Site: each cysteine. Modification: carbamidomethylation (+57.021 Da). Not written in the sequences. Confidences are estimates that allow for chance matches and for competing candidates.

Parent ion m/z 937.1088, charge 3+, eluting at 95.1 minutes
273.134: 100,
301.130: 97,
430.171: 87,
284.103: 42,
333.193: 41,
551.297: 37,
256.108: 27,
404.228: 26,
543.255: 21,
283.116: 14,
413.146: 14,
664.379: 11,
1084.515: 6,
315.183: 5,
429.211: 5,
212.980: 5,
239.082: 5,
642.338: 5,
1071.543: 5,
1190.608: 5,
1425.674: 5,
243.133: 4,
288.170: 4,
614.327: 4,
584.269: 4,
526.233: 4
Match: NWELVSGERPTDEEM(+15.99)ENLIFAWK
ID confidence: good
Lower-ranked matches: none close
Molecular formula: C125H185N31O41S; Share of listed intensity explained: 89%; Bond coverage: 9 of 22; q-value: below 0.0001; Precursor neutral mass: 2808.305 Da; Order taken from the database: N1-W2, S6-D12, E13-L18, W22-K23
What each peak is: 243.133 is int(EL), 273.134 is a2, 283.116 is b2-H2O, 284.103 is b2-NH3, 301.130 is b2, 315.183 is y2-H2O, 333.193 is y2, 404.228 is y3, 413.146 is b3-NH3, 429.211 is int(WEL), 430.171 is b3, 526.233 is b4-NH3, 543.255 is b4, 551.297 is y4, 664.379 is y5, 1084.515 is y18++, 1425.674 is y11

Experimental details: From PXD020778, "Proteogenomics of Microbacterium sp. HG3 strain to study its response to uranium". The material is from Microbacterium sp. Sample details: strain: HG3. Digestion enzyme: trypsin. Spectra from Q Exactive HF.